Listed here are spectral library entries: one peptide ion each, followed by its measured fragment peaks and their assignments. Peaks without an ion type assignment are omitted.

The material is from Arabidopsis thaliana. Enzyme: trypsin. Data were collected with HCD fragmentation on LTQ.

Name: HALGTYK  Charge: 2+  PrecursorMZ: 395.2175
110.07 100 immonium H
129.10 54 y1-H2O+
130.09 31 y1-NH3+
136.08 33 immonium Y
147.11 49 y1+
181.11 12 a2+
209.10 23 b2+
304.17 6 b3-H2O+
310.18 7 y2+
386.21 7 prec-H2O++
462.24 7 b5-H2O+
480.25 8 b5+
581.32 6 y5+
652.37 12 y6+
How sure: near certain, 98%

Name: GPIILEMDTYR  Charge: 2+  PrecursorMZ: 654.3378
102.06 5 immonium E
127.09 36 a2+
136.08 42 immonium Y
155.08 100 b2+
175.12 20 y1+
183.15 20 int(PI-CO)
199.18 17 int(II-CO)
211.14 11 int(PI)
227.18 9 int(II)
240.17 34 a3+
268.16 77 b3+
353.25 31 a4+
381.25 18 b4+
439.23 22 y3+
554.25 10 y4+
685.30 23 y5+
814.34 46 y6+
927.42 73 y7+
1040.50 48 y8+
1153.59 11 y9+
How sure: near certain, 99%